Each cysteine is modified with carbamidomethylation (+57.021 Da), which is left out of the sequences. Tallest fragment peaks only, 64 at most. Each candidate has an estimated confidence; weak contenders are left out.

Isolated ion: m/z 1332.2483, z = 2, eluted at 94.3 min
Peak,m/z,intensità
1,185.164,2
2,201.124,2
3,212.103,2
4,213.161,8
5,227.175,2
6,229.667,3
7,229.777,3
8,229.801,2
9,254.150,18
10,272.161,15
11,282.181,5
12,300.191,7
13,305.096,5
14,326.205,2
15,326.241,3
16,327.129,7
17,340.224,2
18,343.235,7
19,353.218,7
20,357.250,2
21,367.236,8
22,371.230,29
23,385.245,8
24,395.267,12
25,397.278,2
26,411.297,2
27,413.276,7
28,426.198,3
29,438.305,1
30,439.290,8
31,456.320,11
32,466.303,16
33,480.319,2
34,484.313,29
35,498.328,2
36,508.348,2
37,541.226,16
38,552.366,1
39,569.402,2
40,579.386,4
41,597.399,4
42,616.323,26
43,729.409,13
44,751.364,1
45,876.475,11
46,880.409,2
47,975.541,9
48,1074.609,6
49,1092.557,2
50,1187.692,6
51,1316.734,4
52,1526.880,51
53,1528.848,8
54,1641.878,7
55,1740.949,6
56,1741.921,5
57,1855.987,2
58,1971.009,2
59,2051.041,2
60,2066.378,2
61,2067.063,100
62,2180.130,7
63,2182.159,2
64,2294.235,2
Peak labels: 185.16: int. LV-28, 201.12: int. SL, 212.10: int. PN, 213.16: int. LV, 227.18: int. LI, 254.15: b3-18, 272.16: b3, 282.18: int. LPA, 300.19: int. SLV, 326.24: int. LVL, 327.13: int. PND, 343.24: a4, 353.22: b4-18, 371.23: b4, 395.27: int. LPAL, 413.28: int. SLVL, 426.20: int. PNDV, 456.32: a5, 466.30: b5-18, 484.31: b5, 541.23: int. PNDVD, 569.40: a6, 579.39: b6-18, 597.40: b6, 616.32: y5, 729.41: y6, 876.48: y7, 975.54: y8, 1074.61: y9, 1187.69: y10, 1316.73: y11, 1526.88: y13, 1641.88: y14, 1740.95: y15, 1855.99: y16, 2067.06: y18
Putative peptide: ASLVLIPNDVDPIELVVFLPALCR, 99%
Mods: only the fixed ones; Explained intensity: 83%; Bond coverage: 15 of 23; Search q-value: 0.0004; Taxon: Sordaria macrospora; Order taken from the database: A1-L3, P7-N8, P12-I13, P20-R24

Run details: This one is from Sordaria macrospora. The sample: genotype: wild type; medium: SWG medium. Proteolysis was carried out with trypsin. Acquisition details: instrument Q Exactive HF, fragmentation HCD.